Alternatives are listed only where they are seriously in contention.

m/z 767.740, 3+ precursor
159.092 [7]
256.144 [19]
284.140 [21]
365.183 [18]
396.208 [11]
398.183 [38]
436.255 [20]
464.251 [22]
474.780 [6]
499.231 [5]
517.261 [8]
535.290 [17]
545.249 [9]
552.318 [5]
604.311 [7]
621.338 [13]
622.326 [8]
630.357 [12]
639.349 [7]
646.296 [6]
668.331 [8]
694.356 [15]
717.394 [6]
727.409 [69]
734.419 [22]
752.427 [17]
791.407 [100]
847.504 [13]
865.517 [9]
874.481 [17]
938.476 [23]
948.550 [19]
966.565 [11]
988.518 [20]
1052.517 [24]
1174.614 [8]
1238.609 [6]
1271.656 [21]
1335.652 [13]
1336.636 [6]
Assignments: 694.356: y6, 791.407: y7 +P, 396.208: y7(2+), 938.476: y8 +F, 1052.517: y9 +N, 1238.609: y10 +W, 1335.652: y11 +P, 668.331: y11(2+), 552.318: b6, 639.349: b7 +S, 752.427: b8 +I, 865.517: b9 +I, 966.565: b10 +T, 630.357: y6-CH4SO, 727.409: y7-CH4SO, 874.481: y8-CH4SO, 988.518: y9-CH4SO, 1271.656: y11-CH4SO, 365.183: b4-NH3, 464.251: b5-NH3, 535.290: b6-NH3, 621.338: b7-H2O, 622.326: b7-NH3, 734.419: b8-H2O, 847.504: b9-H2O, 948.550: b10-H2O, 256.144: int. PW-CO, 284.140: int. PW, 398.183: int. PWN, 499.231: int. TPWN, 545.249: int. PWNF, 159.092: imm(W)
Suggested sequence: QPVGVASIITPWNFPSAM(ox)ITR - 99%
Explained intensity: 90% | Protein match: Succinate-semialdehyde dehydrogenase, mitochondrial (Aldh5a1, P51650) | Position in protein: 181-201

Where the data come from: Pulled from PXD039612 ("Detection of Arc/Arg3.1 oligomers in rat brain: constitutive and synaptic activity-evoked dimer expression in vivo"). The sample under study is from Rattus norvegicus. Digested with trypsin. These are HCD spectra acquired on Orbitrap Exploris 480.